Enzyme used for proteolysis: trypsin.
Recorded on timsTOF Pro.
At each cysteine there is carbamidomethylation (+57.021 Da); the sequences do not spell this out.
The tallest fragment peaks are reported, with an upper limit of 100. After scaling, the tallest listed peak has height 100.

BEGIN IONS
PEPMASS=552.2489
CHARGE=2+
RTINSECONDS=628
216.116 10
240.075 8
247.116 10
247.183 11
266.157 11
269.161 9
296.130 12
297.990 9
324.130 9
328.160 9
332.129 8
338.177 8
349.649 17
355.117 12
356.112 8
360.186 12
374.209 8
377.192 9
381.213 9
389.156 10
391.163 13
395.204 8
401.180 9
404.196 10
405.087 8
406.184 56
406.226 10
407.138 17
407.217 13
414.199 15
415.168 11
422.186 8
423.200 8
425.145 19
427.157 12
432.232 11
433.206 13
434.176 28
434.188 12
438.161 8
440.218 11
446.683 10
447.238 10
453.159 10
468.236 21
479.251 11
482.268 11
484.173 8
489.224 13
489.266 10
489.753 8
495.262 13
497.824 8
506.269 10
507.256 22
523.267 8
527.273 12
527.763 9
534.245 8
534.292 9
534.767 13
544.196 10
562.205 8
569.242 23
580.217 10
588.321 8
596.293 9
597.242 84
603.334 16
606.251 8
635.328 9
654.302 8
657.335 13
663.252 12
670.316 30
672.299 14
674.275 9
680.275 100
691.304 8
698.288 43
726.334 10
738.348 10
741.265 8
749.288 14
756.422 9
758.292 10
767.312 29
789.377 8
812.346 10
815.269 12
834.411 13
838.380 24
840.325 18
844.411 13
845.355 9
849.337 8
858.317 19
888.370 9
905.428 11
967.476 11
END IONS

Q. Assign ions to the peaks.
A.
mz,ion
349.649,b6^2
404.196,y6^2
406.184,a4
407.138,YTC-H2O internal
415.168,NHY internal
425.145,YTC internal
434.176,b4
507.256,y4
562.205,HYTC internal
569.242,a5
580.217,b5-NH3
597.242,b5
670.316,y5
680.275,b6-H2O
698.288,b6
789.377,y6-H2O
840.325,b7-H2O
858.317,b7

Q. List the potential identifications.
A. [Gln->pyro-Glu]-QANHYTCVK - 90%

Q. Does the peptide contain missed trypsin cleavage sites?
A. Count: 0.